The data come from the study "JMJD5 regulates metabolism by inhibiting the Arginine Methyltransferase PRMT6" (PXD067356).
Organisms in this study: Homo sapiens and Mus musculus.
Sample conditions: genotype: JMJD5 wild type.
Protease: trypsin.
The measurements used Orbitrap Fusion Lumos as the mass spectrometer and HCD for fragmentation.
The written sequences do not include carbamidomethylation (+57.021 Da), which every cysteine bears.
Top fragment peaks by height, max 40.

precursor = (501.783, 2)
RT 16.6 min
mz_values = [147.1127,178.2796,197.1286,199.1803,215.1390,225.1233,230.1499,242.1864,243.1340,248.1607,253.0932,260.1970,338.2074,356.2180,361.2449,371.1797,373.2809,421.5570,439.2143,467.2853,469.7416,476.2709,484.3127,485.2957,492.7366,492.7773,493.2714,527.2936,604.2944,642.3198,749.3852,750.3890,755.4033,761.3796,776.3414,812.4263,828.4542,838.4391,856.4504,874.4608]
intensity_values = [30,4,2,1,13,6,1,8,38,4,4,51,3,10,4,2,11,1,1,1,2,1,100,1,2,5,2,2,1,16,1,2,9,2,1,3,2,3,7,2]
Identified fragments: 147.1127 is y1, 642.3198 is b5, 755.4033 is b6, 856.4504 is b7, 492.7773 is precursor-H2O++, 248.1607 is y2, 361.2449 is y3, 838.4391 is b7-H2O, 828.4542 is a7, 493.2714 is precursor-NH3++, 527.2936 is b4, 476.2709 is y4, 230.1499 is y2-H2O
Likeliest peptide: IRQEDLTK
Confidence in the match: probable
Could also be: none
Mods: none
Formula: C42H75N13O15
Explained intensity: 24%
Cleavages seen: 4 of 7
Precursor neutral mass: 1001.551 Da